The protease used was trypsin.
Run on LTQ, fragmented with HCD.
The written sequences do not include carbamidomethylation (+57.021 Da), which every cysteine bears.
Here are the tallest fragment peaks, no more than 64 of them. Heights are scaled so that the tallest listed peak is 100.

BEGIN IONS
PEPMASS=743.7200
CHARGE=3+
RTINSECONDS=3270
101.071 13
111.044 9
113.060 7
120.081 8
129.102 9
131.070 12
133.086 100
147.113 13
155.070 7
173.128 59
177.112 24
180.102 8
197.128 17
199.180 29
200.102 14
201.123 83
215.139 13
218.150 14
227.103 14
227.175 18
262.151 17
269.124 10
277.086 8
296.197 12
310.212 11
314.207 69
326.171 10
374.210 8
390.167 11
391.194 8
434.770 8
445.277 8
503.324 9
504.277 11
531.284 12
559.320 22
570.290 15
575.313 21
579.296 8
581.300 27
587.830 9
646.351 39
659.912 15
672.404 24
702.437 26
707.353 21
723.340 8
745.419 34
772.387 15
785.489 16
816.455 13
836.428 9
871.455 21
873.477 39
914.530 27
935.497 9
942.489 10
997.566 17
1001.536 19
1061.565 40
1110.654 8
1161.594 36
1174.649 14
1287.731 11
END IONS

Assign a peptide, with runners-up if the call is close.
LPEGFEVVAQSAQGAVAALESR
Estimated probability: 0.99

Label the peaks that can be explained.
262.151: y2 +SR, 391.194: y3 +E, 504.277: y4 +L, 575.313: y5 +A, 646.351: y6 +A, 745.419: y7 +V, 816.455: y8 +A, 873.477: y9 +G, 1001.536: y10 +Q, 772.387: b7, 871.455: b8 +V, 942.489: b9 +A, 101.071: imm Q, 120.081: imm F
Further peaks fit a co-eluting peptide: TVLIM[Oxidation]ELINNIAK, charge 2, m/z 744.43; its peaks: 147.113: y1, 201.123: b2, 218.150: y2, 314.207: b3, 445.277: y4, 559.320: y5, 672.404: y6, 785.489: y7, 914.530: y8, 1061.565: y9, 1174.649: y10, 1287.731: y11